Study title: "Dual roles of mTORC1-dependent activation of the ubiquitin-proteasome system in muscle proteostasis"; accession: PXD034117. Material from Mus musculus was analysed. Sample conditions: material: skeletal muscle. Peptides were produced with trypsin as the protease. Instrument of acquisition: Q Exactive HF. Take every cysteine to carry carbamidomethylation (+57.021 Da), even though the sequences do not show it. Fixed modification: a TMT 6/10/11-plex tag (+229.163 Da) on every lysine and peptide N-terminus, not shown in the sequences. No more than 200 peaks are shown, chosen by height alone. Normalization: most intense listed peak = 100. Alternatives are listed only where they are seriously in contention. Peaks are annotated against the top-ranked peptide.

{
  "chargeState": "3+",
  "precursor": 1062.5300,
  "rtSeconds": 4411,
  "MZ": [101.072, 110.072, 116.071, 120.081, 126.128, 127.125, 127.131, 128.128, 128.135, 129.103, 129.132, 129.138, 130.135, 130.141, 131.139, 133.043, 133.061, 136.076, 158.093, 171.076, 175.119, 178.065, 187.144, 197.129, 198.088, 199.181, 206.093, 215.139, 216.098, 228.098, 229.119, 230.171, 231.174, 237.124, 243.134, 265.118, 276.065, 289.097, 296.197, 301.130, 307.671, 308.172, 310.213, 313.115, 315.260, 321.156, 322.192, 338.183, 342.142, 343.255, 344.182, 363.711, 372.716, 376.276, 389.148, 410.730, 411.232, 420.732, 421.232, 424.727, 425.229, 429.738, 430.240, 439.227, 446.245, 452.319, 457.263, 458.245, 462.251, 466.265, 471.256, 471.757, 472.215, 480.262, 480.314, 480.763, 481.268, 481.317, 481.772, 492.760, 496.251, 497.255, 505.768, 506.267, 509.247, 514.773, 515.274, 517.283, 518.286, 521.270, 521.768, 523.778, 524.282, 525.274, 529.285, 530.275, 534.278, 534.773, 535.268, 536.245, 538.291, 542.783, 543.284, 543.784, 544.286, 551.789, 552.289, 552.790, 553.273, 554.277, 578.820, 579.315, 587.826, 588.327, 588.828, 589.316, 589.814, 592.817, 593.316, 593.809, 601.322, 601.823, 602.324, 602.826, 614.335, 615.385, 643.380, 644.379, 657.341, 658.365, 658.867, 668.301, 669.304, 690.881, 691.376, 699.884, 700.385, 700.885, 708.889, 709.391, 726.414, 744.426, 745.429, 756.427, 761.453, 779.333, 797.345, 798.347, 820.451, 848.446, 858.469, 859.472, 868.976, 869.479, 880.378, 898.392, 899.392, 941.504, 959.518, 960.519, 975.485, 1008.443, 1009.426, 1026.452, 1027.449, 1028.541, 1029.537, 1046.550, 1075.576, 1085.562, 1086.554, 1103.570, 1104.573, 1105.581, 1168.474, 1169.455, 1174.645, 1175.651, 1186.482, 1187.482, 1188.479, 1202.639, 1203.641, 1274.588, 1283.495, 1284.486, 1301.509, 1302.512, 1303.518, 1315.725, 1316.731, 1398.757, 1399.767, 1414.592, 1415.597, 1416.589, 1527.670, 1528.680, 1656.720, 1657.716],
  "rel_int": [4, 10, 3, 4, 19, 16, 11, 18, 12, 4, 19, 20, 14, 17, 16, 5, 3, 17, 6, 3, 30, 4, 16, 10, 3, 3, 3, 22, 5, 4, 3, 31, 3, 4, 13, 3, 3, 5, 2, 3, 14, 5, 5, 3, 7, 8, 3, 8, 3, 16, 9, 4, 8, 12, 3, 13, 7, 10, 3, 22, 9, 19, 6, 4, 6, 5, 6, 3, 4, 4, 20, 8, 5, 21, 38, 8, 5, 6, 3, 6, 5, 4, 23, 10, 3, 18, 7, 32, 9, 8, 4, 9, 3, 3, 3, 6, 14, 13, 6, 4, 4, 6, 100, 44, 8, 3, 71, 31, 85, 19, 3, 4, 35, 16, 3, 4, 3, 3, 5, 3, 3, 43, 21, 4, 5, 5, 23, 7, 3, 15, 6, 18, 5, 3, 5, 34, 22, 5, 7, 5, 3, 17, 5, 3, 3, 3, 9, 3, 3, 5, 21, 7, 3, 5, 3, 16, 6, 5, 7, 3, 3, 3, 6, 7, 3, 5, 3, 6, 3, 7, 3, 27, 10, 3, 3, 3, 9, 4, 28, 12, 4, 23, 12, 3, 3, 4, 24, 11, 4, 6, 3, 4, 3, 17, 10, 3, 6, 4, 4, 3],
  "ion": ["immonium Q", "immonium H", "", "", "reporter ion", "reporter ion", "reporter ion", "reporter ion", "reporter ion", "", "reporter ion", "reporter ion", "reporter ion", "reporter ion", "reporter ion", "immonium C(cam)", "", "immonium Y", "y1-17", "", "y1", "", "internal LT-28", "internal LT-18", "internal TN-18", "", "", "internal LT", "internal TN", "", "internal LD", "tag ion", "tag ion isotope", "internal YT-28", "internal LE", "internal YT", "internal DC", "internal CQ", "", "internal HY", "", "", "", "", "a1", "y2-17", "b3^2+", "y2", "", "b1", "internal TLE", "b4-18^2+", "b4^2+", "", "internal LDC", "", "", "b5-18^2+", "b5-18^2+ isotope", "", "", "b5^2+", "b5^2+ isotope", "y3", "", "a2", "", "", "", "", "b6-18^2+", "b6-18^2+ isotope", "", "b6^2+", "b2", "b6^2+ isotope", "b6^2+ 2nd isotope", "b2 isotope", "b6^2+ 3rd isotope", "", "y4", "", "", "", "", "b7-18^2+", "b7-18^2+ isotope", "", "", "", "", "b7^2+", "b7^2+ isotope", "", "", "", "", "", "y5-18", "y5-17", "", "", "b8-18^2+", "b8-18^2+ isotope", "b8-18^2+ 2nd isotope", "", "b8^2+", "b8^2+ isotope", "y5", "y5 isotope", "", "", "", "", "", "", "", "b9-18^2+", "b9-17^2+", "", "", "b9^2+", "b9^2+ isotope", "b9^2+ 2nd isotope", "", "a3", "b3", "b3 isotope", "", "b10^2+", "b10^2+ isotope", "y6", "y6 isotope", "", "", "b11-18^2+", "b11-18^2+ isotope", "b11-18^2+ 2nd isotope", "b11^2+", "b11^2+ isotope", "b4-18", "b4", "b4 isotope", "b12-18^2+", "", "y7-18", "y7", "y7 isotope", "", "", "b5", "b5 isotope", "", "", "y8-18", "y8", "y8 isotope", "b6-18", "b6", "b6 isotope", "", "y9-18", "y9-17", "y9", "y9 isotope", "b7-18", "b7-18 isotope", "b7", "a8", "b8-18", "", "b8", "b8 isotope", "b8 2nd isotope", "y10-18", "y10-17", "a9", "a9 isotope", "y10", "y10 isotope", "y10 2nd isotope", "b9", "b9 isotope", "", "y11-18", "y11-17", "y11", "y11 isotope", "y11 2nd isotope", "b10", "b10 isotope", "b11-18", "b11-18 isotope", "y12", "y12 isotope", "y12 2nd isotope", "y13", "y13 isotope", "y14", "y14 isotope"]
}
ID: IHYTNTSGVLTLEILDCQTEDGGTYR, very high, 99%
Elemental formula: C134[13C]4H218N35[15N]O48S | Theoretical neutral mass: 3184.5549 Da | Mass error: +4.1 ppm | Matched intensity: 79% | Cleavages seen: 25 of 25 | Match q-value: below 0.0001 | Protein match: Titin (Ttn, A2ASS6) | Location: 34209-34234 | Taxon: Mus musculus | Neutral mass: 3184.568 Da